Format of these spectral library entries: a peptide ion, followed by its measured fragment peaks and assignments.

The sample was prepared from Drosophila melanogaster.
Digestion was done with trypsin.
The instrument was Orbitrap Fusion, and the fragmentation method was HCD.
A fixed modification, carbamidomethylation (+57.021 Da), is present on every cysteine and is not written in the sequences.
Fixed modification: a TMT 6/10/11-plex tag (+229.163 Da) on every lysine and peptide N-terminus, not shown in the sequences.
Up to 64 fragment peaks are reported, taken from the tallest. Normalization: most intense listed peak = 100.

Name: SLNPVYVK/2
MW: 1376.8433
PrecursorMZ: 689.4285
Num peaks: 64
110.071 8
120.081 4
136.076 9 imm(Y)
167.118 4
169.133 8 PV-CO internal
171.113 3
173.149 8
175.119 5
175.156 3
176.160 8
186.153 4
188.160 9
197.128 9 PV internal
227.962 8
228.134 4 LN internal
230.170 100 cleaved tag
248.181 4
273.212 3
287.191 3
289.207 17 a1+
294.143 3
299.192 3
311.171 4 NPV internal
313.243 4
317.202 52 b1+
360.191 12 PVY internal
376.275 59 y1+
402.291 18 a2+
417.767 3 y5++
430.286 42 b2+
431.266 4
447.314 5
459.260 4 PVYV internal
475.344 28 y2+
480.280 6
499.308 4
516.334 19 a3+
526.319 3 b3-H2O+
544.329 68 b3+
588.328 7
613.390 3 a4+
634.374 5
638.407 45 y3+
641.382 17 b4+
661.392 3
676.405 6
680.418 5 precursor-H2O++
680.915 5 precursor-NH3++
712.456 15 a5+
737.477 10 y4+
740.450 30 b5+
816.517 3
834.529 61 y5+
875.515 9 a6+
903.513 24 b6+
948.571 11 y6+
1002.586 9 b7+
1061.656 7 y7+
1072.627 3
1148.686 6
1202.707 4
1219.728 21
1222.738 10
1223.726 7
Certainty: 99%